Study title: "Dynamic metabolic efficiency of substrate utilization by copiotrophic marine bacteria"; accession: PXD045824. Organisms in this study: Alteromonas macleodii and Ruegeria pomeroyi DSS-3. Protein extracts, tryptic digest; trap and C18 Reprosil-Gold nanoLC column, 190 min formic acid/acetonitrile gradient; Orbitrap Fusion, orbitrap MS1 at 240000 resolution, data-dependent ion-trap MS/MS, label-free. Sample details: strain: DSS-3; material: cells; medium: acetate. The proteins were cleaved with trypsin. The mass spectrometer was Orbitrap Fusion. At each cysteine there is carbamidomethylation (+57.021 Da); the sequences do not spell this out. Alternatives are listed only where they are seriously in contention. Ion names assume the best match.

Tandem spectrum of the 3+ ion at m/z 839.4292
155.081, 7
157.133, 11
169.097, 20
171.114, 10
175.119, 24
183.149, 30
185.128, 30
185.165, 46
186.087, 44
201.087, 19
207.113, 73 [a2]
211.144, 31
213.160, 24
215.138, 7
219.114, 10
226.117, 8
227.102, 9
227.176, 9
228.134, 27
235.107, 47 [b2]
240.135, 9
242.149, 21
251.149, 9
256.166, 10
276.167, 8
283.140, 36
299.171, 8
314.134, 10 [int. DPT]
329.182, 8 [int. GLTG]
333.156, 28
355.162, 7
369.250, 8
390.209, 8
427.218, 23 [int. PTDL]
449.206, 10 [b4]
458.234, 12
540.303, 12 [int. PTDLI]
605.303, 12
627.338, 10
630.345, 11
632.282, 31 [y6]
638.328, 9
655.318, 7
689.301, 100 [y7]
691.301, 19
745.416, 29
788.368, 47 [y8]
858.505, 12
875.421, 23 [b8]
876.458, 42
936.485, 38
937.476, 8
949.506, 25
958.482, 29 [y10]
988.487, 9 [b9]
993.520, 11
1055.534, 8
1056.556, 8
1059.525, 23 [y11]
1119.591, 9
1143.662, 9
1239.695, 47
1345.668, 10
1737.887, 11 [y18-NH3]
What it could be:
- SFVDPTDLIIADGLTGIVGPNGCGK (prob. 90%)
Modified residues: only the fixed ones
Molecular formula: C110H178N28O37S
Theoretical neutral mass: 2515.2628 Da
Mass error: +1.2 ppm
Bond coverage: 9 of 24
Measured neutral mass: 2515.266 Da